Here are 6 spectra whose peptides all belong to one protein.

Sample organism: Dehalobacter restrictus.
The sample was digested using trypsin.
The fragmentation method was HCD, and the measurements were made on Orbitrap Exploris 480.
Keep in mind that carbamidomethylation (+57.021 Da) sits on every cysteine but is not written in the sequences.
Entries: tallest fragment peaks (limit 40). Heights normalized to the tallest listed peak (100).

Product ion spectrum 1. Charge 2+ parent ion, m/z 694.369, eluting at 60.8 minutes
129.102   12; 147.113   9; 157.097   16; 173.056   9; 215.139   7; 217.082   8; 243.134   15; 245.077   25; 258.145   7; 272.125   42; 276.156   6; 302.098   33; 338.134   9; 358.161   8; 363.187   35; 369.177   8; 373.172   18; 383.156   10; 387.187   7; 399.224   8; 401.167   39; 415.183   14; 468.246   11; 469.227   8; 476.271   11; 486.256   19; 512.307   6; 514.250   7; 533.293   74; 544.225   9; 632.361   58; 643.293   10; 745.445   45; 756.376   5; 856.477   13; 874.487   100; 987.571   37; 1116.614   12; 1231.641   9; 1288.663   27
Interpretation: VGDEIEIVGLSEK (near certain, 99%)
Annotated peaks:
129.102   12 a2; 147.113   9 y1; 157.097   16 b2; 173.056   9 int GD; 215.139   7 int EI-CO; 217.082   8 int SE; 243.134   15 int EI; 245.077   25 int DE; 258.145   7 y2-H2O; 272.125   42 b3; 276.156   6 y2; 302.098   33 int GDE; 338.134   9 unassigned; 358.161   8 int DEI; 363.187   35 y3; 369.177   8 unassigned; 373.172   18 a4; 383.156   10 b4-H2O; 387.187   7 int GLSE; 399.224   8 int EIVG; 401.167   39 b4; 415.183   14 int GDEI; 468.246   11 unassigned; 469.227   8 unassigned; 476.271   11 y4; 486.256   19 a5; 512.307   6 unassigned; 514.250   7 b5; 533.293   74 y5; 544.225   9 unassigned; 632.361   58 y6; 643.293   10 b6; 745.445   45 y7; 756.376   5 b7; 856.477   13 y8-H2O; 874.487   100 y8; 987.571   37 y9; 1116.614   12 y10; 1231.641   9 y11; 1288.663   27 y12

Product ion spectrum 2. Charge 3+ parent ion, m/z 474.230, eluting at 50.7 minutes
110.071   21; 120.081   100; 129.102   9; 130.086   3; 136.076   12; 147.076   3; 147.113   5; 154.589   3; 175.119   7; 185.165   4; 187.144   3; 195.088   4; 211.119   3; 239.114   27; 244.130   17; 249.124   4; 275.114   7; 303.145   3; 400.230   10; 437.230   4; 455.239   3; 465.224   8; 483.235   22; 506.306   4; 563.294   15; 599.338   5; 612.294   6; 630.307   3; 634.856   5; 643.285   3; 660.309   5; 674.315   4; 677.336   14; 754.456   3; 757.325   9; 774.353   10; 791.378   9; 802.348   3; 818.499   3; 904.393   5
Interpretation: HTPFFNNYRPQ (near certain, 99%)
Annotated peaks:
110.071   21 Imm-H; 120.081   100 Imm-F; 129.102   9 unassigned; 130.086   3 unassigned; 136.076   12 Imm-Y; 147.076   3 y1; 147.113   5 unassigned; 154.589   3 unassigned; 175.119   7 unassigned; 185.165   4 unassigned; 187.144   3 unassigned; 195.088   4 unassigned; 211.119   3 a2; 239.114   27 b2; 244.130   17 y2; 249.124   4 unassigned; 275.114   7 unassigned; 303.145   3 unassigned; 400.230   10 y3; 437.230   4 unassigned; 455.239   3 a4; 465.224   8 b4-H2O; 483.235   22 b4; 506.306   4 unassigned; 563.294   15 y4; 599.338   5 unassigned; 612.294   6 b5-H2O; 630.307   3 b5; 634.856   5 unassigned; 643.285   3 unassigned; 660.309   5 y5-NH3; 674.315   4 unassigned; 677.336   14 y5; 754.456   3 unassigned; 757.325   9 unassigned; 774.353   10 y6-NH3; 791.378   9 y6; 802.348   3 unassigned; 818.499   3 unassigned; 904.393   5 unassigned

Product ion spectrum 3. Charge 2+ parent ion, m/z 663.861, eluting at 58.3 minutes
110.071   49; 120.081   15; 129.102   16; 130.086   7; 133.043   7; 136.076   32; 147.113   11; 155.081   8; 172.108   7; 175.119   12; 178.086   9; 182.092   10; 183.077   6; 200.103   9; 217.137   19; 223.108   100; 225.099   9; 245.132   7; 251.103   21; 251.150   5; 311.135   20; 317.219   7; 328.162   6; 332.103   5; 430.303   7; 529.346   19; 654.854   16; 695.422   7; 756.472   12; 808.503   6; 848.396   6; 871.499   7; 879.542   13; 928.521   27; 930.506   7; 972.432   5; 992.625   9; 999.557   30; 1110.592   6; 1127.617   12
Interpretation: QAQAGDNIGALLR (near certain, 99%)
Annotated peaks:
110.071   49 unassigned; 120.081   15 unassigned; 129.102   16 unassigned; 130.086   7 unassigned; 133.043   7 unassigned; 136.076   32 unassigned; 147.113   11 unassigned; 155.081   8 unassigned; 172.108   7 a2; 175.119   12 y1; 178.086   9 unassigned; 182.092   10 b2-H2O; 183.077   6 b2-NH3; 200.103   9 b2; 217.137   19 unassigned; 223.108   100 unassigned; 225.099   9 unassigned; 245.132   7 unassigned; 251.103   21 unassigned; 251.150   5 unassigned; 311.135   20 b3-NH3; 317.219   7 unassigned; 328.162   6 b3; 332.103   5 unassigned; 430.303   7 unassigned; 529.346   19 y5; 654.854   16 prec-H2O^2; 695.422   7 unassigned; 756.472   12 y7; 808.503   6 unassigned; 848.396   6 unassigned; 871.499   7 y8; 879.542   13 unassigned; 928.521   27 y9; 930.506   7 unassigned; 972.432   5 unassigned; 992.625   9 unassigned; 999.557   30 y10; 1110.592   6 y11-NH3; 1127.617   12 y11

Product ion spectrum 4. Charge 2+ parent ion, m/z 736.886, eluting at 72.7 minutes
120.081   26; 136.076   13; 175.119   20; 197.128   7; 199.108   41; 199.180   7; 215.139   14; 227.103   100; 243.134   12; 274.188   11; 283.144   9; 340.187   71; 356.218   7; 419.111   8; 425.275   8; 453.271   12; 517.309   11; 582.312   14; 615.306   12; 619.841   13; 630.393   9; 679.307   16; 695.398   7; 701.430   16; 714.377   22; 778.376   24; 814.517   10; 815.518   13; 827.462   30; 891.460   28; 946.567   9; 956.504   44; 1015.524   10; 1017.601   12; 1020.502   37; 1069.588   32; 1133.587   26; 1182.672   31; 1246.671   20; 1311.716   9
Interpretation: PELLELVEM(+15.99)EVR (near certain, 99%)
Annotated peaks:
120.081   26 unassigned; 136.076   13 unassigned; 175.119   20 y1; 197.128   7 unassigned; 199.108   41 a2; 199.180   7 unassigned; 215.139   14 int EL-CO; 227.103   100 b2; 243.134   12 int EL; 274.188   11 y2; 283.144   9 unassigned; 340.187   71 b3; 356.218   7 int ELL; 419.111   8 unassigned; 425.275   8 a4; 453.271   12 b4; 517.309   11 unassigned; 582.312   14 b5; 615.306   12 y5-CH4SO; 619.841   13 unassigned; 630.393   9 unassigned; 679.307   16 y5; 695.398   7 b6; 701.430   16 unassigned; 714.377   22 y6-CH4SO; 778.376   24 y6; 814.517   10 unassigned; 815.518   13 unassigned; 827.462   30 y7-CH4SO; 891.460   28 y7; 946.567   9 unassigned; 956.504   44 y8-CH4SO; 1015.524   10 unassigned; 1017.601   12 unassigned; 1020.502   37 y8; 1069.588   32 y9-CH4SO; 1133.587   26 y9; 1182.672   31 y10-CH4SO; 1246.671   20 y10; 1311.716   9 y11-CH4SO

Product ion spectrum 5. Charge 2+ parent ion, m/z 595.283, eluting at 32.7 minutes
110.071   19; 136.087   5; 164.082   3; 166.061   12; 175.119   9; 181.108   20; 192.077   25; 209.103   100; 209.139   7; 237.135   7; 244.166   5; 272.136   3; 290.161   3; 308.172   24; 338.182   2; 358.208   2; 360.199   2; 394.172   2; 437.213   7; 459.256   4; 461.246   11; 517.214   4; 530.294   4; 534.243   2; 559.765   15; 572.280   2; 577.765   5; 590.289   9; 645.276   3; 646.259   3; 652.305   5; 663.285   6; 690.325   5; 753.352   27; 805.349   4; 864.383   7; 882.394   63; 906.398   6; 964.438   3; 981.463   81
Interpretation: AHVEYETANR (near certain, 99%)
Annotated peaks:
110.071   19 Imm-H; 136.087   5 unassigned; 164.082   3 unassigned; 166.061   12 unassigned; 175.119   9 y1; 181.108   20 a2; 192.077   25 unassigned; 209.103   100 b2; 209.139   7 int HV-CO; 237.135   7 int HV; 244.166   5 unassigned; 272.136   3 y2-NH3; 290.161   3 b3-H2O; 308.172   24 b3; 338.182   2 unassigned; 358.208   2 unassigned; 360.199   2 y3; 394.172   2 unassigned; 437.213   7 b4; 459.256   4 unassigned; 461.246   11 y4; 517.214   4 unassigned; 530.294   4 unassigned; 534.243   2 unassigned; 559.765   15 y9^2; 572.280   2 y5-H2O; 577.765   5 unassigned; 590.289   9 y5; 645.276   3 unassigned; 646.259   3 unassigned; 652.305   5 unassigned; 663.285   6 unassigned; 690.325   5 unassigned; 753.352   27 y6; 805.349   4 unassigned; 864.383   7 y7-H2O; 882.394   63 y7; 906.398   6 unassigned; 964.438   3 y8-NH3; 981.463   81 y8

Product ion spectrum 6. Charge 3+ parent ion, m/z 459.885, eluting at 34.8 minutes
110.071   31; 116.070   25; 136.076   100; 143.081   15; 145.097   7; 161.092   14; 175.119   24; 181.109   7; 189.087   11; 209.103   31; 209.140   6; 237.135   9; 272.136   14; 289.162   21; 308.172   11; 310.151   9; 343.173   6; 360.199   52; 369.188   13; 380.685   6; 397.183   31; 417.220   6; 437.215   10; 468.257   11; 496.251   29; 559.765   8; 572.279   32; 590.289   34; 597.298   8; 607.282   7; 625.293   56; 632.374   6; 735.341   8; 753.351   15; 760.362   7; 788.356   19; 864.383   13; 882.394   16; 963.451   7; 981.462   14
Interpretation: STAHVEYETANR (near certain, 99%)
Annotated peaks:
110.071   31 Imm-H; 116.070   25 unassigned; 136.076   100 Imm-Y; 143.081   15 unassigned; 145.097   7 unassigned; 161.092   14 a2; 175.119   24 y1; 181.109   7 int AH-CO; 189.087   11 b2; 209.103   31 int AH; 209.140   6 int HV-CO; 237.135   9 int HV; 272.136   14 y2-NH3; 289.162   21 y2; 308.172   11 int AHV; 310.151   9 int TAH; 343.173   6 y3-NH3; 360.199   52 y3; 369.188   13 a4; 380.685   6 unassigned; 397.183   31 b4; 417.220   6 unassigned; 437.215   10 int AHVE; 468.257   11 a5; 496.251   29 b5; 559.765   8 y9^2; 572.279   32 y5-H2O; 590.289   34 y5; 597.298   8 a6; 607.282   7 b6-H2O; 625.293   56 b6; 632.374   6 unassigned; 735.341   8 y6-H2O; 753.351   15 y6; 760.362   7 a7; 788.356   19 b7; 864.383   13 y7-H2O; 882.394   16 y7; 963.451   7 y8-H2O; 981.462   14 y8

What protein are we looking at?
Elongation factor Tu (tuf, A0A857DGL7).

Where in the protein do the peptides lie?
STAHVEYETANR (64-75), AHVEYETANR (66-75), PELLELVEMEVR (144-155), VGDEIEIVGLSEK (244-256), QAQAGDNIGALLR (274-286), HTPFFNNYRPQ (326-336).

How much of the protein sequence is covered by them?
Coverage: 61 of 400 residues, 15%.